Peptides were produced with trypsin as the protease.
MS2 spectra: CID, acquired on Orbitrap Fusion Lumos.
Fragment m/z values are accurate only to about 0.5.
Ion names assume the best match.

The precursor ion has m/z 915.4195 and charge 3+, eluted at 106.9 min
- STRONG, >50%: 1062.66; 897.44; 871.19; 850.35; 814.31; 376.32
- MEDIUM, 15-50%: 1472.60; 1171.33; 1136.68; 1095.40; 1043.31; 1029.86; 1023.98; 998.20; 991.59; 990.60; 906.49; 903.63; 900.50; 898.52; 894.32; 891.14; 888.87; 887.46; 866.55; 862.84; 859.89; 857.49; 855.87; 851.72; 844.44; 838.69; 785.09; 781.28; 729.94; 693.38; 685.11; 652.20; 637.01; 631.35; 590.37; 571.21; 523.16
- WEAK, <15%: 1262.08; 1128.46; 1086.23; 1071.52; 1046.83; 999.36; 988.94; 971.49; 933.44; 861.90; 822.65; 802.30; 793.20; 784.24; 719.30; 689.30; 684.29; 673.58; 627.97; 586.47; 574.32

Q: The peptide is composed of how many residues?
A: The peptide has 18 residues.

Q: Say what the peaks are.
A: 1062.66 (b16-H3PO4²⁺), 376.32 (y1), 637.01 (y8²⁺), 998.20 (b15-H3PO4²⁺), 652.20 (y3), 523.16 (y2), 1043.31 (y6), 859.89 (b13-H3PO4²⁺), 781.28 (y4), 1171.33 (y7), 631.35 (b9-H3PO4²⁺), 851.72 (b12²⁺), 693.38 (y9²⁺), 571.21 (b3), 1472.60 (b10), 1046.83 (b15²⁺), 802.30 (b12-H3PO4²⁺), 933.44 (b14-H3PO4²⁺), 684.29 (b4)

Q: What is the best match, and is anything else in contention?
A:
#1 [+229.1629]-ELVLS[+79.9663]S[+79.9663]PEDLTQDFEEM[+15.9949]K[+229.1629] 0.95

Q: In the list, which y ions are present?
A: y1, y2, y3, y4, y6, y7, y8 and y9.